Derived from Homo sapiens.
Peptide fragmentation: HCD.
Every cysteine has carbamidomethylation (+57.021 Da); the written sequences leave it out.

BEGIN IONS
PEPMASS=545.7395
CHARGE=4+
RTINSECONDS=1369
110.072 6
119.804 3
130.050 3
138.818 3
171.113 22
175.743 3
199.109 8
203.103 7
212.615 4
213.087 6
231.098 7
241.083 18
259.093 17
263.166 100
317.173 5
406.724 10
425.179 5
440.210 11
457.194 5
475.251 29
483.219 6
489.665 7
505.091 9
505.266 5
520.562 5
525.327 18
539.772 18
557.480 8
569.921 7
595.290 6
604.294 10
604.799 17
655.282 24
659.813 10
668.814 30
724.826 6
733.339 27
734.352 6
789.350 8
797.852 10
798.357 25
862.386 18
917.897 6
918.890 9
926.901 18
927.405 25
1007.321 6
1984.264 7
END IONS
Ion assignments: 263.166 y4^2; 668.814 y11^2; 475.251 y8^2; 733.339 y12^2; 927.405 y15^2 M+1; 171.113 a2; 926.901 y15^2; 241.083 int(EE-18); 525.327 y4; 539.772 y9^2; 862.386 y14^2; 259.093 int(EE); 659.813 y11-18^2; 604.294 y10^2; 797.852 y13^2; 406.724 y7^2; 789.350 y13-17^2; 199.109 b2; 203.103 int(TE-28); 231.098 int(TE); 724.826 y12-17^2; 595.290 y10-18^2; 917.897 y15-18^2; 110.072 imm(H); 213.087 int(TE-18); 457.194 b4; 317.173 y8^3; 425.179 int(EHSA)
Sequences that fit: {"PTEEEEEEEEHSAEPRPR": 0.99}
Mods: none
Elemental formula: C88H134N26O39
Calculated monoisotopic mass: 2178.9301 Da
Mass error: -0.6 ppm
Explained intensity: 73%
Source protein: BRISC and BRCA1-A complex member 1 (BABAM1, Q9NWV8)
Protein positions: 9-26
Neutral mass: 2178.929 Da
Order not shown by the fragments: P1-T2, S12-E14, P15-R18